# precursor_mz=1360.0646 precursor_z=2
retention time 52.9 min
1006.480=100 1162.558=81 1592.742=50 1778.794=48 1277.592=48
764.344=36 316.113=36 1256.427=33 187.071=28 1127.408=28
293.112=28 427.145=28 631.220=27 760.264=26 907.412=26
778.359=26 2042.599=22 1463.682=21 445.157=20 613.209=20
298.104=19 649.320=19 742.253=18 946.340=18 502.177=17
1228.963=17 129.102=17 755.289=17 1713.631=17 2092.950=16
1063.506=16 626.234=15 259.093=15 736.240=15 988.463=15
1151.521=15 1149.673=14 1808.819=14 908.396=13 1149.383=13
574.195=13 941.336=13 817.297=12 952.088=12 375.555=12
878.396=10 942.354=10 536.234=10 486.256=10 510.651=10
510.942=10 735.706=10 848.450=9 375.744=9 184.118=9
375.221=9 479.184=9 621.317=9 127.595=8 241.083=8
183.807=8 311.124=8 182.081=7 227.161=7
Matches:
#1 LEKDYEEVGVDSVEGEGEEEGEEY (confident, 99%)
Modified residues: none
Monoisotopic mass: 2718.1192 Da
Residues whose order the peaks leave open: L1-D4, S12-V13, G15-E16, G17-E19, E20-E22
Assignments:
1006.480=100[b(8)] 1162.558=81[b(10)] 1592.742=50[b(14)] 1778.794=48[b(16)] 1277.592=48[b(11)]
764.344=36[unknown] 316.113=36[int(EGE)] 1256.427=33[y(11)] 187.071=28[int(EG)] 1127.408=28[y(10)]
293.112=28[y(2)-H2O] 427.145=28[unknown] 631.220=27[unknown] 760.264=26[unknown] 907.412=26[b(7)]
778.359=26[b(6)] 2042.599=22[unknown] 1463.682=21[b(13)] 445.157=20[int(EGEE)] 613.209=20[unknown]
298.104=19[int(EGE-H2O)] 649.320=19[b(5)] 742.253=18[unknown] 946.340=18[unknown] 502.177=17[unknown]
1228.963=17[unknown] 129.102=17[unknown] 755.289=17[unknown] 1713.631=17[y(16)] 2092.950=16[unknown]
1063.506=16[b(9)] 626.234=15[y(5)] 259.093=15[int(EE)] 736.240=15[unknown] 988.463=15[b(8)-H2O]
1151.521=15[unknown] 1149.673=14[unknown] 1808.819=14[unknown] 908.396=13[unknown] 1149.383=13[unknown]
574.195=13[unknown] 941.336=13[y(8)] 817.297=12[unknown] 952.088=12[unknown] 375.555=12[unknown]
878.396=10[unknown] 942.354=10[unknown] 536.234=10[int(EKDY)] 486.256=10[b(4)] 510.651=10[unknown]
510.942=10[unknown] 735.706=10[unknown] 848.450=9[unknown] 375.744=9[unknown] 184.118=9[unknown]
375.221=9[unknown] 479.184=9[y(4)-H2O] 621.317=9[unknown] 127.595=8[unknown] 241.083=8[int(EE-H2O)]
183.807=8[unknown] 311.124=8[y(2)] 182.081=7[y(1)] 227.161=7[unknown]

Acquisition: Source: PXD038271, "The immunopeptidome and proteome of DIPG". The biological source of the sample is Homo sapiens. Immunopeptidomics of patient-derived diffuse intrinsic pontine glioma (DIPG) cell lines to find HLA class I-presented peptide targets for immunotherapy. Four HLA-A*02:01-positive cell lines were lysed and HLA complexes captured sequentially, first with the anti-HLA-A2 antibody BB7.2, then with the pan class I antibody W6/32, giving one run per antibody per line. Recorded for this sample: strain: SU-DIPG35; material: cultured cells; health: diffuse intrinsic pontine glioma; medium: tumor stem medium; extract: HLA-A2 peptide pull-down (BB7.2); method: Q Exactive Plus, nanoLC-MS/MS DDA. Data were acquired on peptides that had not been treated with a protease.